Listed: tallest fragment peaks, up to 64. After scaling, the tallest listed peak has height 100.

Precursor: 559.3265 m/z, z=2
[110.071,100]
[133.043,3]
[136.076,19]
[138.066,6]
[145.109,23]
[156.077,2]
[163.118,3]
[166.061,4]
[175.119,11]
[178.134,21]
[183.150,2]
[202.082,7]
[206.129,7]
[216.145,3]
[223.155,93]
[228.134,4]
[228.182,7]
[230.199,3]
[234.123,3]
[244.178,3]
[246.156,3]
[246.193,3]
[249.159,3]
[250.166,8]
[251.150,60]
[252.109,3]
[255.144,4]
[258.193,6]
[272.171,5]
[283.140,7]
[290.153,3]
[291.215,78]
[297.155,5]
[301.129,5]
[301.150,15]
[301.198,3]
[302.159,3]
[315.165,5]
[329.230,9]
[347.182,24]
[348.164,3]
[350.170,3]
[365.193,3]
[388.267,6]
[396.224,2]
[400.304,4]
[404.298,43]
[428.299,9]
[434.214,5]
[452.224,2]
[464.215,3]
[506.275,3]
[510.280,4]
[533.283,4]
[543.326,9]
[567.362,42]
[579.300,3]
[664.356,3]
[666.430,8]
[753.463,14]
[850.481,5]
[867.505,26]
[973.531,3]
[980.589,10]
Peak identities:
m/z 110.071: H immonium
m/z 136.076: Y immonium
m/z 145.109: intact tag
m/z 202.082: int. NS
m/z 223.155: a2
m/z 228.134: int. LN
m/z 251.150: b2
m/z 283.140: int. NSV-18
m/z 291.215: y1
m/z 297.155: int. LNS-18
m/z 301.150: int. NSV
m/z 315.165: int. LNS
m/z 347.182: b3-18
m/z 348.164: b3-17
m/z 350.170: int. SVY
m/z 365.193: b3
m/z 404.298: y2
m/z 434.214: b4-18
m/z 452.224: b4
m/z 464.215: int. NSVY
m/z 533.283: b5-18
m/z 567.362: y3
m/z 666.430: y4
m/z 753.463: y5
m/z 850.481: y6-17
m/z 867.505: y6
m/z 980.589: y7
First choice: HLNSVYLK[+144.1021], 0.99
Mods: an iTRAQ 4-plex tag on K8; Formula: C49[13C]3H84N13[15N]O13; Calculated monoisotopic mass: 1116.6413 Da; Precursor mass error: -2.6 ppm; Explained intensity: 77%; Bond coverage: 7 of 7; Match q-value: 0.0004; Protein: CUB and zona pellucida-like domain-containing protein 1 (Cuzd1, P70412); Protein positions: 490-497; Precursor neutral mass: 1116.638 Da; Stretches of unproven order: none

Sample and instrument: Material from Mus musculus was analysed. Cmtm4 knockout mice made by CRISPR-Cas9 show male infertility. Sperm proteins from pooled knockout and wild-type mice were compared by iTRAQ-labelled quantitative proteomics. Recorded for this sample: material: sperm; itraq mix: Cmtm4 knockout and wild type. The digest was prepared with trypsin. MS/MS acquired on Q Exactive.